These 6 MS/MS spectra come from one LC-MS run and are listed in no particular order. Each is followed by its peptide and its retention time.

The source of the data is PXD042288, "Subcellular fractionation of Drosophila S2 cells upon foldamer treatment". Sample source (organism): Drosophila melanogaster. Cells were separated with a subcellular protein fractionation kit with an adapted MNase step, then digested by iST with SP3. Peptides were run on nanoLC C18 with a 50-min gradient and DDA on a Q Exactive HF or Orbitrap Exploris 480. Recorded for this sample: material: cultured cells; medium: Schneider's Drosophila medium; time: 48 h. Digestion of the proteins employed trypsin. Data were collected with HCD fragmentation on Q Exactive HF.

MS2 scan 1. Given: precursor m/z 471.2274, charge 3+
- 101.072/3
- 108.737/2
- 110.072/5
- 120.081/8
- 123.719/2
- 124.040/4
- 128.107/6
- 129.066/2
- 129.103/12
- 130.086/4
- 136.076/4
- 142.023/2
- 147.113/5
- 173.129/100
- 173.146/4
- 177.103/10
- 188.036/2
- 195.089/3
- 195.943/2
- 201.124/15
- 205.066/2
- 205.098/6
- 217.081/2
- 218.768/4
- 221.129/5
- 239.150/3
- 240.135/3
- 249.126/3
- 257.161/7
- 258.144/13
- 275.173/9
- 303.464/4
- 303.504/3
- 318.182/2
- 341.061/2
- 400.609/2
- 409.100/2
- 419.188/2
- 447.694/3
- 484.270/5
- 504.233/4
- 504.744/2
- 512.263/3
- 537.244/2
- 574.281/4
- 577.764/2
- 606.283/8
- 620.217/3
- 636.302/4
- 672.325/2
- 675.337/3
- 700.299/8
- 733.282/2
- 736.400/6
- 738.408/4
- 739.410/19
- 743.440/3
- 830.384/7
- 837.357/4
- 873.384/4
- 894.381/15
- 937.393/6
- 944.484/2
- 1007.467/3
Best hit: SIGFIGHYM[+15.9949]DQK
Probability: 0.99
Annotated peaks: 101.07 (imm. Q), 110.07 (imm. H), 120.08 (imm. F), 129.10 (y1-H2O), 130.09 (y1-NH3), 136.08 (imm. Y), 147.11 (y1), 173.13 (a2), 177.10 (internal-GF-CO), 195.09 (internal-GH), 201.12 (b2), 205.10 (internal-GF), 240.14 (b3-H2O), 257.16 (y2-H2O), 258.14 (b3), 275.17 (y2), 318.18 (internal-IGF), 419.19 (y6++), 447.69 (y7++), 504.23 (y8++), 537.24 (y4), 574.28 (y10-CH4SO++), 577.76 (y9++), 606.28 (y10++), 636.30 (y5-CH4SO), 700.30 (y5), 830.38 (y7-CH4SO), 837.36 (y6), 894.38 (y7), 1007.47 (y8)
RT: 37.3 min

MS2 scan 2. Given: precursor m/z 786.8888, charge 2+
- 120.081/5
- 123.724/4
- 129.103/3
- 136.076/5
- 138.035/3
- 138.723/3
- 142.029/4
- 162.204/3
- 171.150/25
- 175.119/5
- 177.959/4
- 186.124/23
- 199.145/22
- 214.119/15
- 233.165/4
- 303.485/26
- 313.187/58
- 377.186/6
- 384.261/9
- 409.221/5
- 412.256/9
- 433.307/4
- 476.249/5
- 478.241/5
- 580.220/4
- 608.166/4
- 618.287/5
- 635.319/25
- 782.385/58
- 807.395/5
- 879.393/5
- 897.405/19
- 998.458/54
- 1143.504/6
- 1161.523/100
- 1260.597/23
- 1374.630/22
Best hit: VVNVYTDFPEFSR
Probability: 0.99
Annotated peaks: 120.08 (imm. F), 136.08 (imm. Y), 171.15 (a2), 175.12 (y1), 186.12 (internal-VN-CO), 199.15 (b2), 214.12 (internal-VN), 313.19 (b3), 377.19 (internal-NVY), 384.26 (a4), 409.22 (y3), 412.26 (b4), 476.25 (internal-VNVY), 618.29 (y5-NH3), 635.32 (y5), 782.39 (y6), 879.39 (y7-H2O), 897.41 (y7), 998.46 (y8), 1143.50 (y9-H2O), 1161.52 (y9), 1260.60 (y10), 1374.63 (y11)
RT: 55.7 min

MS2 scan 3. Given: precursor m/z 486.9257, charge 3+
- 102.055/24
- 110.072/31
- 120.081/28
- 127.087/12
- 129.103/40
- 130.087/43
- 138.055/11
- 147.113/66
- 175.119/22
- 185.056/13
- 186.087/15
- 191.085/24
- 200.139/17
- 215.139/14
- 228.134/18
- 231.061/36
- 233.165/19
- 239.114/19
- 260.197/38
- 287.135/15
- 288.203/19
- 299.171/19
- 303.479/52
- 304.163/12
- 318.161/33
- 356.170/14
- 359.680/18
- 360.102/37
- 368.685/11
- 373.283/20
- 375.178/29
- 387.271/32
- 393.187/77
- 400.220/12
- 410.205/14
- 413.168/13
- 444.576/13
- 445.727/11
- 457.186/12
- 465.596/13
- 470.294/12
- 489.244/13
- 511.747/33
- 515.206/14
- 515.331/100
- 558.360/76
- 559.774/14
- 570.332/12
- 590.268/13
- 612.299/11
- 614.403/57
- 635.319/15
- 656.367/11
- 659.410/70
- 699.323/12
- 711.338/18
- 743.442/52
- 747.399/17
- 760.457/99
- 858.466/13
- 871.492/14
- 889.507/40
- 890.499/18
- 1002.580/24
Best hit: M[+15.9949]ATHLETTANLLK
Probability: 0.99
Annotated peaks: 102.06 (imm. E), 110.07 (imm. H), 129.10 (y1-H2O), 130.09 (y1-NH3), 147.11 (y1), 191.09 (a2), 260.20 (y2), 287.14 (internal-TAN), 299.17 (internal-ANL), 373.28 (y3), 393.19 (b4-CH4SO), 400.22 (internal-TANL), 457.19 (b4), 465.60 (precursor-CH4SO+++), 470.29 (y4-NH3), 558.36 (y5), 570.33 (y10++), 635.32 (b6-CH4SO), 656.37 (y12++), 659.41 (y6), 699.32 (b6), 743.44 (y7-NH3), 760.46 (y7), 871.49 (y8-H2O), 889.51 (y8), 1002.58 (y9)
RT: 37.0 min

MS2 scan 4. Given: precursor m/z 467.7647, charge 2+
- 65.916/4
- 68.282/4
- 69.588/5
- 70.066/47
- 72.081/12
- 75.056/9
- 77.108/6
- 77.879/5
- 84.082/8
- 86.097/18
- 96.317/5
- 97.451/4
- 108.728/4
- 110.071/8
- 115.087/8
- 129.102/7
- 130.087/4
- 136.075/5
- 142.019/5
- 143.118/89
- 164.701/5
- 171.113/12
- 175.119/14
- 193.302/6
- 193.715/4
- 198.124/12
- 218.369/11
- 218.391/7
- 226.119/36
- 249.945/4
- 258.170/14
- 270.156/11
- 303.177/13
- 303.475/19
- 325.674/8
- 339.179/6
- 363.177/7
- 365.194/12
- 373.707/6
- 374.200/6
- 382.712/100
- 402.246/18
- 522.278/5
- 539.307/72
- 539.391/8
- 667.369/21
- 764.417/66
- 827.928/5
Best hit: GIPQHVQR
Probability: 0.99
Annotated peaks: 70.07 (imm. P), 72.08 (imm. V), 86.10 (imm. L/I), 110.07 (imm. H), 143.12 (a2), 171.11 (b2), 175.12 (y1), 198.12 (internal-PQ-CO), 226.12 (internal-PQ), 270.16 (y4++), 303.18 (y2), 325.67 (y5-NH3++), 363.18 (internal-PQH), 365.19 (internal-QHV), 374.20 (y6-NH3++), 382.71 (y6++), 402.25 (y3), 522.28 (y4-NH3), 539.31 (y4), 667.37 (y5), 764.42 (y6)
RT: 23.4 min

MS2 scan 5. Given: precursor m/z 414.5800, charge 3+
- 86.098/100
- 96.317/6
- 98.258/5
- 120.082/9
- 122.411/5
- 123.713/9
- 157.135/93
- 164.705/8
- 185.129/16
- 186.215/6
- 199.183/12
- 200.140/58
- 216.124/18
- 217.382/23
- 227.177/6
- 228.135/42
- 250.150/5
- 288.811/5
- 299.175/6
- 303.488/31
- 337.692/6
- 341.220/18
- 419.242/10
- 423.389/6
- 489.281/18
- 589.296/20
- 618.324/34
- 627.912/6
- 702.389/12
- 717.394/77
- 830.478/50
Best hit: AINLIVEEGRK
Probability: 0.99
Annotated peaks: 86.10 (imm. L/I), 157.14 (a2), 185.13 (b2), 199.18 (internal-LI-CO), 200.14 (internal-IN-CO), 227.18 (internal-LI), 228.14 (internal-IN), 299.18 (b3), 341.22 (internal-INL), 489.28 (y4), 618.32 (y5), 717.39 (y6), 830.48 (y7)
RT: 36.6 min

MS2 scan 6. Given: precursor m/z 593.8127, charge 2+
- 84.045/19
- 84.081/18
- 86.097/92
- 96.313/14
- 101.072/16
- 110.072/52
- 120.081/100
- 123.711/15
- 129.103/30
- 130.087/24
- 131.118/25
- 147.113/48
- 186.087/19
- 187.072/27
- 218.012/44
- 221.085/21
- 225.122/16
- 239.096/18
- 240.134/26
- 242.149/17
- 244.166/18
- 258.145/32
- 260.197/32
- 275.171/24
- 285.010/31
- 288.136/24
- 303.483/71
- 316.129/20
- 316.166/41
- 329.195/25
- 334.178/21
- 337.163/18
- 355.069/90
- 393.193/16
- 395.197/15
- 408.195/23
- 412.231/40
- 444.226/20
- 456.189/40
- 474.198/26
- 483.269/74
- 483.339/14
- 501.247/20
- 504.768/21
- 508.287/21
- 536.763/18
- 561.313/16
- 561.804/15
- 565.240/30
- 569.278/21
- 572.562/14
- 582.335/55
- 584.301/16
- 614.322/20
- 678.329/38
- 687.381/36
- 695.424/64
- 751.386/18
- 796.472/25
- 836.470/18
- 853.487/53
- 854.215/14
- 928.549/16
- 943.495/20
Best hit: EGFGTLVAHQK
Probability: 0.99
Annotated peaks: 84.05 (imm. E-H2O), 84.08 (imm. K-NH3), 86.10 (imm. L/I), 101.07 (imm. Q), 110.07 (imm. H), 120.08 (imm. F), 129.10 (y1-H2O), 130.09 (y1-NH3), 147.11 (y1), 187.07 (b2), 258.15 (y2-NH3), 275.17 (y2), 316.13 (b3-H2O), 337.16 (internal-AHQ), 395.20 (y3-NH3), 412.23 (y3), 474.20 (b5-H2O), 483.27 (y4), 582.34 (y5), 695.42 (y6), 796.47 (y7), 836.47 (y8-NH3), 853.49 (y8)
RT: 33.5 min